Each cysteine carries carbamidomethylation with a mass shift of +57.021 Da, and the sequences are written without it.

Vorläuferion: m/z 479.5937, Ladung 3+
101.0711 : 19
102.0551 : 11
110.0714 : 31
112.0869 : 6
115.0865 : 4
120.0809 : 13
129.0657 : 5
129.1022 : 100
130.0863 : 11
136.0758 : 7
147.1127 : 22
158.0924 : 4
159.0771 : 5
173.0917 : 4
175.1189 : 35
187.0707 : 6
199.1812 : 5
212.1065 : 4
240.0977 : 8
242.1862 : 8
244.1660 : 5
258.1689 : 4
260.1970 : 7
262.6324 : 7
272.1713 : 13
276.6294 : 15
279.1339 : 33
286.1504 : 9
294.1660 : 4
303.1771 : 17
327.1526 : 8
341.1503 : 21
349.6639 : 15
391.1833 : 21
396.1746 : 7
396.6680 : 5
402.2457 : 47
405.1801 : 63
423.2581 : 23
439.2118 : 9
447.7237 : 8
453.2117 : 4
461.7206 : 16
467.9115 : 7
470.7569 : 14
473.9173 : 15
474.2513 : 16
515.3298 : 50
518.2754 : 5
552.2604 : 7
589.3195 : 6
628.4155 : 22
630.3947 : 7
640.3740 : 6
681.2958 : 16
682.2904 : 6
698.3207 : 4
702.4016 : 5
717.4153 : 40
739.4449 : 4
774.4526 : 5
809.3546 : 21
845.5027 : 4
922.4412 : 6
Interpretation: HREEEQLLVQR
Match confidence: secure, 99%
Molecular formula: C60H101N21O20 | Calculated mass: 1435.7532 Da | Share of listed intensity explained: 50% | Organism: Mus musculus | Observed mass: 1435.759 Da | Stretches of unproven order: H1-R2
Assigned peaks:
101.0711 : 19 "imm Q"
102.0551 : 11 "imm E"
110.0714 : 31 "imm H"
112.0869 : 6 "imm R-17"
115.0865 : 4 "unknown"
120.0809 : 13 "unknown"
129.0657 : 5 "unknown"
129.1022 : 100 "unknown"
130.0863 : 11 "unknown"
136.0758 : 7 "unknown"
147.1127 : 22 "unknown"
158.0924 : 4 "y1-17"
159.0771 : 5 "unknown"
173.0917 : 4 "unknown"
175.1189 : 35 "y1"
187.0707 : 6 "unknown"
199.1812 : 5 "unknown"
212.1065 : 4 "b3(2+)"
240.0977 : 8 "unknown"
242.1862 : 8 "unknown"
244.1660 : 5 "unknown"
258.1689 : 4 "y4(2+)"
260.1970 : 7 "unknown"
262.6324 : 7 "unknown"
272.1713 : 13 "unknown"
276.6294 : 15 "b4(2+)"
279.1339 : 33 "unknown"
286.1504 : 9 "y2-17"
294.1660 : 4 "b2"
303.1771 : 17 "y2"
327.1526 : 8 "unknown"
341.1503 : 21 "b5(2+)"
349.6639 : 15 "unknown"
391.1833 : 21 "unknown"
396.1746 : 7 "b6-18(2+)"
396.6680 : 5 "b6-17(2+)"
402.2457 : 47 "y3"
405.1801 : 63 "b6(2+)"
423.2581 : 23 "unknown"
439.2118 : 9 "unknown"
447.7237 : 8 "unknown"
453.2117 : 4 "b7-17(2+)"
461.7206 : 16 "b7(2+)"
467.9115 : 7 "unknown"
470.7569 : 14 "unknown"
473.9173 : 15 "precursor-17(3+)"
474.2513 : 16 "precursor-17(3+)+i"
515.3298 : 50 "y4"
518.2754 : 5 "unknown"
552.2604 : 7 "unknown"
589.3195 : 6 "unknown"
628.4155 : 22 "y5"
630.3947 : 7 "unknown"
640.3740 : 6 "unknown"
681.2958 : 16 "b5"
682.2904 : 6 "unknown"
698.3207 : 4 "unknown"
702.4016 : 5 "unknown"
717.4153 : 40 "unknown"
739.4449 : 4 "y6-17"
774.4526 : 5 "unknown"
809.3546 : 21 "b6"
845.5027 : 4 "unknown"
922.4412 : 6 "b7"

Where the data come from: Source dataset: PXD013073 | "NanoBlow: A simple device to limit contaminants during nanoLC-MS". Taxon: Mus musculus. Conditions of this sample: material: brain tryptic digest; dose: 100 ng peptide injected. The protease used was trypsin. Tandem mass spectra were obtained on Q Exactive by means of HCD fragmentation.